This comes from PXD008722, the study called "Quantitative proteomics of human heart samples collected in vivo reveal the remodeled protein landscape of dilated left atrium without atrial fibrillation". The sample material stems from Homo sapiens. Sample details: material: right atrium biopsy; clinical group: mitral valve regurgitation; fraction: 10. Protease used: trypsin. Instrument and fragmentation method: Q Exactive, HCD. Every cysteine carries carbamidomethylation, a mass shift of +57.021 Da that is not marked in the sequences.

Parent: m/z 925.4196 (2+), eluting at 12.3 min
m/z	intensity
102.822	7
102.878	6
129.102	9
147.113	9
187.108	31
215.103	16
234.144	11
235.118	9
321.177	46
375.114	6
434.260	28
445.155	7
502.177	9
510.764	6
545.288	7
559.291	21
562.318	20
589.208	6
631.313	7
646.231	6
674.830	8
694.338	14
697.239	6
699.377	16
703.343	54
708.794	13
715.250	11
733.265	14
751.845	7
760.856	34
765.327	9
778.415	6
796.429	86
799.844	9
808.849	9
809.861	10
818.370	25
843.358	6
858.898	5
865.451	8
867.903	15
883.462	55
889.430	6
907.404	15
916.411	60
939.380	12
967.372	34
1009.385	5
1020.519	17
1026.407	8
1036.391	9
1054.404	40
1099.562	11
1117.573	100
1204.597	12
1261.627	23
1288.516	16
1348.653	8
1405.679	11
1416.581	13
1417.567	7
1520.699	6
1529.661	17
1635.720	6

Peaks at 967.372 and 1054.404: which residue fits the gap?
That is a gap of 87.032, so it matches serine (S) (residue mass 87.032).

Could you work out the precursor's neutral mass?
The neutral mass is 1848.825 Da, from (m/z − 1.00728) × 2.

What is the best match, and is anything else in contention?
1. DVDDGSGSPHSPHQLSSK [almost certain, 99%]

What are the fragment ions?
147.113  y1 +K
234.144  y2 +S
321.177  y3 +S
434.260  y4 +L
562.318  y5 +Q
699.377  y6 +H
796.429  y7 +P
883.462  y8 +S
1020.519  y9 +H
510.764  y9²⁺
1117.573  y10 +P
559.291  y10²⁺
1204.597  y11 +S
1261.627  y12 +G
631.313  y12²⁺
1348.653  y13 +S
674.830  y13²⁺
1405.679  y14 +G
703.343  y14²⁺
1520.699  y15 +D
760.856  y15²⁺
1635.720  y16 +D
818.370  y16²⁺
867.903  y17²⁺ +V
215.103  b2 +DV
445.155  b4 +DD
502.177  b5 +G
589.208  b6 +S
646.231  b7 +G
733.265  b8 +S
967.372  b10 +PH
1054.404  b11 +S
1288.516  b13 +PH
1416.581  b14 +Q
708.794  b14²⁺
1529.661  b15 +L
765.327  b15²⁺
808.849  b16²⁺ +S
129.102  y1-H2O
545.288  y5-NH3
778.415  y7-H2O
865.451  y8-H2O
1099.562  y10-H2O
694.338  y14-H2O²⁺
751.845  y15-H2O²⁺
809.861  y16-NH3²⁺
858.898  y17-H2O²⁺
715.250  b8-H2O
1036.391  b11-H2O
799.844  b16-H2O²⁺
843.358  b17-H2O²⁺
187.108  a2
939.380  a10
1026.407  a11
916.411  prec-H2O²⁺
235.118  PH internal
375.114  DDGS internal

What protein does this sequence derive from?
Serine/threonine-protein kinase WNK1 (WNK1, Q9H4A3), residues 2022 to 2039.

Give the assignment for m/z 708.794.
m/z 708.794 is due to b14²⁺, that is, the first 14 residues (DVDDGSGSPHSPHQ), charge 2+.

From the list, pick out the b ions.
b2, b4, b5, b6, b7, b8, b10, b11, b13, b14, b15 and b16.

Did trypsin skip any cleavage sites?
None were missed.